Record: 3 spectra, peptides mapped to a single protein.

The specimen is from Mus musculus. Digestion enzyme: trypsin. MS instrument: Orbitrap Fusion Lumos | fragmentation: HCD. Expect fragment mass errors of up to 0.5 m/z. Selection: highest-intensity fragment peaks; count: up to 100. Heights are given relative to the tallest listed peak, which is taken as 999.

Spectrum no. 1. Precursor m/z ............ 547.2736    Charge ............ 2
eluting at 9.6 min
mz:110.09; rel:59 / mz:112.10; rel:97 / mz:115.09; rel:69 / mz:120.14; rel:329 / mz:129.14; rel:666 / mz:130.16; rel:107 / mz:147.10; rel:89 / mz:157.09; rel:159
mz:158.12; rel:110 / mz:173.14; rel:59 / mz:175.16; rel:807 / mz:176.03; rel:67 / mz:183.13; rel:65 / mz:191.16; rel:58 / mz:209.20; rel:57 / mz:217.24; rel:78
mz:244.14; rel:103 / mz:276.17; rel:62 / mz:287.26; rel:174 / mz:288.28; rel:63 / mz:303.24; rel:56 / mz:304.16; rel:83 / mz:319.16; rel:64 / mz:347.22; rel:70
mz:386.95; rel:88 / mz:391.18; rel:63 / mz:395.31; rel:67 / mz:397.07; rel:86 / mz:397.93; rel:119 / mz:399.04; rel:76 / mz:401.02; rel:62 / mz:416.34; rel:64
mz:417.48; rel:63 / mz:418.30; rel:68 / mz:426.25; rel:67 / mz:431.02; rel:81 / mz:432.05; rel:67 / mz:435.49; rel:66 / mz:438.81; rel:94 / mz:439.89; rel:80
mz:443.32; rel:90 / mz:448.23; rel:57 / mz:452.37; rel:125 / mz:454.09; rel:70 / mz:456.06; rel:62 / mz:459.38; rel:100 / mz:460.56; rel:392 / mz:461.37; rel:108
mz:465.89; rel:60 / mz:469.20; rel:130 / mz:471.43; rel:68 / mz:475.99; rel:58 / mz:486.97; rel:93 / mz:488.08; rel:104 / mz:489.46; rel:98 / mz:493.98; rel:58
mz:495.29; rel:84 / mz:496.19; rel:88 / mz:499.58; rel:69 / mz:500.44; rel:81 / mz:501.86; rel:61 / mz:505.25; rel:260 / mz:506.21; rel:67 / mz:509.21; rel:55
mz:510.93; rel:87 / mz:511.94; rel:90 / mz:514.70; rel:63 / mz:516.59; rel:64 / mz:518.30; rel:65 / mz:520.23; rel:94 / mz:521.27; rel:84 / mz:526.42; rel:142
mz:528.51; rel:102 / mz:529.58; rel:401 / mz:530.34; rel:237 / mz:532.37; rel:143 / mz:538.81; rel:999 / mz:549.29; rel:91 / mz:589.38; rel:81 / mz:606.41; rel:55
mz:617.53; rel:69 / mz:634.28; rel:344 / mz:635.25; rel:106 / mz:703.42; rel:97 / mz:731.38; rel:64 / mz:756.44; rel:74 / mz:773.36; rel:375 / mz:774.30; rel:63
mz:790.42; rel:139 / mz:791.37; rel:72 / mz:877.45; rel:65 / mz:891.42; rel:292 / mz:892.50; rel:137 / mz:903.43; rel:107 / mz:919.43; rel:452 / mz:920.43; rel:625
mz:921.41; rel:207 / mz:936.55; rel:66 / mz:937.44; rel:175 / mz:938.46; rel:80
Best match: GVFRENSER
Conf.: 99%
Fragment ions:
120.14 → Imm-F
129.14 → a2
157.09 → b2
175.16 → y1
276.17 → a3
304.16 → y2 or b3
391.18 → y3
443.32 → b4-NH3
469.20 → y7 2+
505.25 → y4
506.21 → y4 M+1
589.38 → b5
634.28 → y5
635.25 → y5 M+1
703.42 → b6
773.36 → b7-NH3 or y6-NH3
790.42 → y6 or b7
891.42 → a8
919.43 → b8
920.43 → y7-NH3
921.41 → y7-NH3 M+1
937.44 → y7
938.46 → y7 M+1

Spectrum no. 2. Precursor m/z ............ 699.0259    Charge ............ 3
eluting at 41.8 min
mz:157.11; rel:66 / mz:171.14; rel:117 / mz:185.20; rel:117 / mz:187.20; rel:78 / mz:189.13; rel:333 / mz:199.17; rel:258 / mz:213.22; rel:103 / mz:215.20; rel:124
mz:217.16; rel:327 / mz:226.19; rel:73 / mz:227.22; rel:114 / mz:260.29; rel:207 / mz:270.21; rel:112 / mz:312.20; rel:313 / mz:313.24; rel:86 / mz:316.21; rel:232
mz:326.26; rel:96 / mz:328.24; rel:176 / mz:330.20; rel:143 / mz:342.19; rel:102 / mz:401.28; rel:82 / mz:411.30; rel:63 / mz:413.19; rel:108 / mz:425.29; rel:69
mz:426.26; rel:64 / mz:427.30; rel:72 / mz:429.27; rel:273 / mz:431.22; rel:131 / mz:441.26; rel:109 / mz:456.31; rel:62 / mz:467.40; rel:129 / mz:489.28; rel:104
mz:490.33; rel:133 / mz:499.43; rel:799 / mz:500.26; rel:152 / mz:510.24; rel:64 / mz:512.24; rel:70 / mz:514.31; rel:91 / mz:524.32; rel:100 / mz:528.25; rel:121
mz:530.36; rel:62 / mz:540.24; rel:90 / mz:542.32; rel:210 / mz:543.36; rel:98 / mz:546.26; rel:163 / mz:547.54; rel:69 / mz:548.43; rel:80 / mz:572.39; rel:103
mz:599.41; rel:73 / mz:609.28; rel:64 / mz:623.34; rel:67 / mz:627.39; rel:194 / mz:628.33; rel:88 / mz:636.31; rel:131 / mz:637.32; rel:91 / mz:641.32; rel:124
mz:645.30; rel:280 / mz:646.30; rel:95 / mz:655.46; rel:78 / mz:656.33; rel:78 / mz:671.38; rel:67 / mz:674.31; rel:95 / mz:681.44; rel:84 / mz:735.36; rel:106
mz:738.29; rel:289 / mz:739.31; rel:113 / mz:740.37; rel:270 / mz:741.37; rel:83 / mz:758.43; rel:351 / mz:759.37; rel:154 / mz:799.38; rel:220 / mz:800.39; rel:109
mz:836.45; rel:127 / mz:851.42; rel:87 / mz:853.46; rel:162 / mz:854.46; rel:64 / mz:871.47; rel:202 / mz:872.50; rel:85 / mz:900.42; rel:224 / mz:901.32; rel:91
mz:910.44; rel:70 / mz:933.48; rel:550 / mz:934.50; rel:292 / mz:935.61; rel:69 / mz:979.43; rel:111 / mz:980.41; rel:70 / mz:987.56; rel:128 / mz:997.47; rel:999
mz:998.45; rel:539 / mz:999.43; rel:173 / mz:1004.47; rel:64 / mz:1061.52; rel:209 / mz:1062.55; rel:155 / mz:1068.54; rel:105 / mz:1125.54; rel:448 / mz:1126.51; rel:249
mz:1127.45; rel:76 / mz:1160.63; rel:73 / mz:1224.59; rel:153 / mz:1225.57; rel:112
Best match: DTITDVLLVGAPTYM(ox)NDLK
Conf.: 99%
Fragment ions:
189.13 → a2
217.16 → b2
260.29 → y2
312.20 → b3-H2O
330.20 → b3
413.19 → b4-H2O
431.22 → b4
489.28 → y4
499.43 → y8 2+
514.31 → b10 2+
528.25 → b5-H2O
546.26 → b5
636.31 → y5
645.30 → b6
646.30 → b6 M+1
740.37 → b7-H2O
741.37 → b7-H2O M+1
758.43 → b7
759.37 → b7 M+1
799.38 → y6
800.39 → y6 M+1
853.46 → b8-H2O
854.46 → b8-H2O M+1
871.47 → b8
872.50 → b8 M+1
900.42 → y7
901.32 → y7 M+1
979.43 → y8-H2O
997.47 → y8
998.45 → y8 M+1
1068.54 → y9
1125.54 → y10
1126.51 → y10 M+1
1224.59 → y11
1225.57 → y11 M+1

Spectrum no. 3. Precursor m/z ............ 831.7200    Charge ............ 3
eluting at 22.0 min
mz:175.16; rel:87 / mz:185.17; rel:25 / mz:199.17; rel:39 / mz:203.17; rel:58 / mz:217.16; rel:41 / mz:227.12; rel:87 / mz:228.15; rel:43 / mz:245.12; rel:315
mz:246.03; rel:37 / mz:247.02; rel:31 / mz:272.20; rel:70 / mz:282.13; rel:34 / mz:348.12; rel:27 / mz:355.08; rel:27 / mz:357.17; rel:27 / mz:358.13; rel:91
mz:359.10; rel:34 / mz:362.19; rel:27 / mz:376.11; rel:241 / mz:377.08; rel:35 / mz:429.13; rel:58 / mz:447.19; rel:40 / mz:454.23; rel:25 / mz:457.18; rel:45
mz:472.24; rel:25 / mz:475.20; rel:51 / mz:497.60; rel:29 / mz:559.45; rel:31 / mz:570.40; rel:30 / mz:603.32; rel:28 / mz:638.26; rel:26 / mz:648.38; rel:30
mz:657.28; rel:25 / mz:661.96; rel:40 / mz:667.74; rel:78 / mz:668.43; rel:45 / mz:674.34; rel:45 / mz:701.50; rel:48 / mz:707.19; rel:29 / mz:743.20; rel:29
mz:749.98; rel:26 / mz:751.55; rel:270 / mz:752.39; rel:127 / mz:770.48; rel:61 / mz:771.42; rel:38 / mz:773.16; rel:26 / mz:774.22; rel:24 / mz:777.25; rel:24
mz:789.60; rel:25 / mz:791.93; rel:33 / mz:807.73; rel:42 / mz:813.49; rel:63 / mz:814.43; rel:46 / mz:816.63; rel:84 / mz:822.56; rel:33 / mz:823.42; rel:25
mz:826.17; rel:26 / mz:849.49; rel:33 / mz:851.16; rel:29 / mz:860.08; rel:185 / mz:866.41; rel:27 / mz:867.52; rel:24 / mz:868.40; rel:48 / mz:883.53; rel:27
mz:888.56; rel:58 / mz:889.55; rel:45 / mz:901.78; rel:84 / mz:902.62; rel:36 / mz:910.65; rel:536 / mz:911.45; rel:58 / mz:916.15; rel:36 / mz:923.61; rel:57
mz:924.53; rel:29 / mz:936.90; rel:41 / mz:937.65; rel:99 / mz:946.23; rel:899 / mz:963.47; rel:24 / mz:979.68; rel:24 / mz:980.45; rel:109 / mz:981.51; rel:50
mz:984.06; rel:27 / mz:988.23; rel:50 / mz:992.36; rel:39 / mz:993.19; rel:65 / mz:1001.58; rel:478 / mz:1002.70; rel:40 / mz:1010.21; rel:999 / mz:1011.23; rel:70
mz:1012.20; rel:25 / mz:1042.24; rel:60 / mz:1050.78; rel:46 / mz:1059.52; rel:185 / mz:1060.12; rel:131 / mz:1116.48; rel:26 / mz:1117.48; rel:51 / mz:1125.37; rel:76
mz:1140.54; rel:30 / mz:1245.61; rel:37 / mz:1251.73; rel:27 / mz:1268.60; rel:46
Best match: EDMVQATSETRQHGGDLTNTFR
Conf.: 99%
Fragment ions:
175.16 → y1
217.16 → a2
227.12 → b2-H2O
245.12 → b2
348.12 → a3
358.13 → b3-H2O
376.11 → b3
377.08 → b3 M+1
457.18 → b4-H2O
475.20 → b4
603.32 → b5
657.28 → b6-NH3
674.34 → b6
751.55 → y6
752.39 → y6 M+1
816.63 → y14 2+
849.49 → y7-NH3
860.08 → y15 2+
866.41 → y7
901.78 → y16-H2O 2+ or y16-NH3 2+
910.65 → y16 2+
946.23 → y17 2+
980.45 → y9
981.51 → y9 M+1
1010.21 → y18 2+
1059.52 → y19 2+
1117.48 → y10
1245.61 → y11

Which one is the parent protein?
Integrin alpha-2 (Itga2, Q62469).

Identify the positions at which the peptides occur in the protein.
EDMVQATSETRQHGGDLTNTFR (230-251), DTITDVLLVGAPTYMNDLK (500-518), GVFRENSER (712-720).

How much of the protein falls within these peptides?
Covered: 50 of 1178 residues = 4%.